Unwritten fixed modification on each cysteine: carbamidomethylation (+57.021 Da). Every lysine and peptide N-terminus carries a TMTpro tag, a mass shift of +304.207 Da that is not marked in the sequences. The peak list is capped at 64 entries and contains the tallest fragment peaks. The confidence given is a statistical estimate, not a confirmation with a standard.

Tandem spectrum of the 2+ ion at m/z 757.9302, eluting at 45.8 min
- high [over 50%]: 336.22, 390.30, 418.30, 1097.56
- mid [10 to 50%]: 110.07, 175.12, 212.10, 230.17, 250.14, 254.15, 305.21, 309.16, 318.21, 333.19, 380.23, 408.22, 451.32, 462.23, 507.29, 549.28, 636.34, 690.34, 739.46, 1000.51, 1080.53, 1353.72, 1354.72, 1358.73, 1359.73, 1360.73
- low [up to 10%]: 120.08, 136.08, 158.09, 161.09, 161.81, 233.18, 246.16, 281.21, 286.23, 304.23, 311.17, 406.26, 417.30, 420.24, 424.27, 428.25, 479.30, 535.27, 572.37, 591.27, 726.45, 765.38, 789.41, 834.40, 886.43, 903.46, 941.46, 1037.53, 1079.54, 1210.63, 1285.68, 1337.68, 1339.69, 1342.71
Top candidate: LPPNVVEESAR (confidence 99%)
Mods: only the fixed ones
Chemical formula: C60[13C]7H112N16[15N]2O21
Mass error: +2.2 ppm
Explained intensity: 52%
Measured neutral mass: 1513.846 Da
Order not shown by the fragments: none
Matched peaks: 175.12 is y1, 246.16 is y2, 333.19 is y3, 462.23 is y4, 591.27 is y5, 690.34 is y6, 789.41 is y7, 903.46 is y8, 1000.51 is y9, 1097.56 is y10, 549.28 is y10^2+, 418.30 is b1, 726.45 is b4, 158.09 is y1-NH3, 886.43 is y8-NH3, 1079.54 is y10-H2O, 1080.53 is y10-NH3, 390.30 is a1, 309.16 is PPN internal, 311.17 is PNV internal, 408.22 is PPNV internal, 507.29 is PPNVV internal, 636.34 is PPNVVE internal, 305.21 is intact tag

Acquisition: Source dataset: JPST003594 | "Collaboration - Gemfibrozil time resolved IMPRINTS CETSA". The origin of the sample is Homo sapiens. Experimental condition: strain: PC3; fraction: 7. The digesting enzyme was trypsin. Spectra from Q Exactive, fragmentation method HCD.